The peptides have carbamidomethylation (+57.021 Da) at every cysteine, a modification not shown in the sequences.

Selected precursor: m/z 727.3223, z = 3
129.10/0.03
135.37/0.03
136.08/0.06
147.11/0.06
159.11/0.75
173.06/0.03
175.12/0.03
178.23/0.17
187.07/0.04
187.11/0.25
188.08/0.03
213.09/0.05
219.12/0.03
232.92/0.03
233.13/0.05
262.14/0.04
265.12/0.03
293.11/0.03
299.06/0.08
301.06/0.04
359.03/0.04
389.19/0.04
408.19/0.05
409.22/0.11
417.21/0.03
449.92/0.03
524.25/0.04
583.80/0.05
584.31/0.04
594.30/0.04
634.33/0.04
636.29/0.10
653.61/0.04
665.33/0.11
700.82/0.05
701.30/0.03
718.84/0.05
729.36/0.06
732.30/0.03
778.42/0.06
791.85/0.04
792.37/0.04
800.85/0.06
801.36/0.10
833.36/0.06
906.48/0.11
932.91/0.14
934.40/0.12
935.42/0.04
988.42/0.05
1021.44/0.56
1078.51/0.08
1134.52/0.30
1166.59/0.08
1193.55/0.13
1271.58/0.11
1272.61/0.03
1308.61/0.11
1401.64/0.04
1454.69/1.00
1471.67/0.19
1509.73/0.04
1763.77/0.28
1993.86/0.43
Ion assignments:
m/z 175.12: y1+
m/z 409.22: y3+
m/z 524.25: y4+
m/z 833.36: y7+
m/z 934.40: y8+
m/z 1021.44: y9+
m/z 1134.52: y10+
m/z 1271.58: y11+
m/z 636.29: y11++
m/z 700.82: y12++
m/z 1471.67: y13+
m/z 800.85: y14++
m/z 1763.77: y15+
m/z 932.91: y16++
m/z 1993.86: y17+
m/z 187.11: b2+
m/z 791.85: y14-H2O++
m/z 988.42: y17-H2O++
m/z 159.11: a2+
m/z 265.12: int. TY
m/z 293.11: int. YE
m/z 136.08: imm Y
Peptide call: SVETYEAEHLSTGHDDSFR
Estimated confidence: confident, 99%
Lower-ranked matches: -
PTMs: none | Formula: C92H134N26O36 | Error: -0.2 ppm | Intensity explained: 54% | Backbone bonds with an ion: 14 of 18 | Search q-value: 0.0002 | Species: Trichoplusia ni | Neutral mass: 2178.945 Da | Stretches of unproven order: S1-V2, G13-D15, S17-F18

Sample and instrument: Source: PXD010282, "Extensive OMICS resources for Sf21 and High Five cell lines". Organisms in this study: Spodoptera frugiperda and Trichoplusia ni. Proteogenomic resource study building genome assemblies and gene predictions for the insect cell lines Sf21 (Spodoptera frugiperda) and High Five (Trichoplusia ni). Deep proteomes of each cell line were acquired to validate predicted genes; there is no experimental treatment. The sample: strain: High Five; material: cells; extract: tryptic peptides, high pH reversed-phase prefractionated; method: MaxQuant Andromeda peak list, HCD FTMS. Digestion was done with trypsin. Charge deconvolution was applied to those fragments whose charge was readable.